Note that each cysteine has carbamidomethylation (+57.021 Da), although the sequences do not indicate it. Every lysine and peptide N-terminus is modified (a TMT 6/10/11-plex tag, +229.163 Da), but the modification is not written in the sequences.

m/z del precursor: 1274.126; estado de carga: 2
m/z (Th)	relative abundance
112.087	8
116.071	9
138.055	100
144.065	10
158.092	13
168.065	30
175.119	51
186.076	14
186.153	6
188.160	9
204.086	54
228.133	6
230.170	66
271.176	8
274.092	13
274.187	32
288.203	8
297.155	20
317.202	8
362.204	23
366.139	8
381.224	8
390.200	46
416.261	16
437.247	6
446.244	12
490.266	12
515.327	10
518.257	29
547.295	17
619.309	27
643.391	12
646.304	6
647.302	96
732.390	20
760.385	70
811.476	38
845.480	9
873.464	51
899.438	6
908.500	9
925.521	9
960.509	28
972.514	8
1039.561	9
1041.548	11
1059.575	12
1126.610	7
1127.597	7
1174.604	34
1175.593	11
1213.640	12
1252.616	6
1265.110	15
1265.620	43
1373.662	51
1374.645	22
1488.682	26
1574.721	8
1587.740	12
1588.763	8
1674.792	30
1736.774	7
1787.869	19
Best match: CQEILSVDCSSNNPAQVQLR (confidence 99%)
Modifications: only the fixed ones | Elemental formula: C101[13C]4H176N31[15N]O37S2 | Cleavages seen: 18 of 19 | Protein's organism: Canis lupus | Observed mass: 2546.237 Da
Peak assignments:
* 112.087 = imm. R-17
* 158.092 = y1-17
* 175.119 = y1
* 228.133 = int(QV)
* 230.170 = intact tag
* 271.176 = y2-17
* 288.203 = y2
* 297.155 = int(PAQ)
* 362.204 = a1
* 390.200 = b1
* 416.261 = y3
* 490.266 = a2
* 515.327 = y4
* 518.257 = b2
* 619.309 = a3
* 643.391 = y5
* 647.302 = b3
* 732.390 = a4
* 760.385 = b4
* 811.476 = y7
* 845.480 = a5
* 873.464 = b5
* 908.500 = y8-17
* 925.521 = y8
* 960.509 = b6
* 1039.561 = y9
* 1041.548 = b7-18
* 1059.575 = b7
* 1126.610 = y10
* 1174.604 = b8
* 1213.640 = y11
* 1265.110 = precursor-18(2+)
* 1265.620 = precursor-17(2+)
* 1373.662 = y12
* 1488.682 = y13
* 1587.740 = y14
* 1674.792 = y15
* 1736.774 = b13
* 1787.869 = y16

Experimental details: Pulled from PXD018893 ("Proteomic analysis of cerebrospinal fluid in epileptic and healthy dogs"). Organism(s): Canis lupus familiaris. Enzymatic digestion was performed using trypsin. Spectra were acquired on Q Exactive Plus.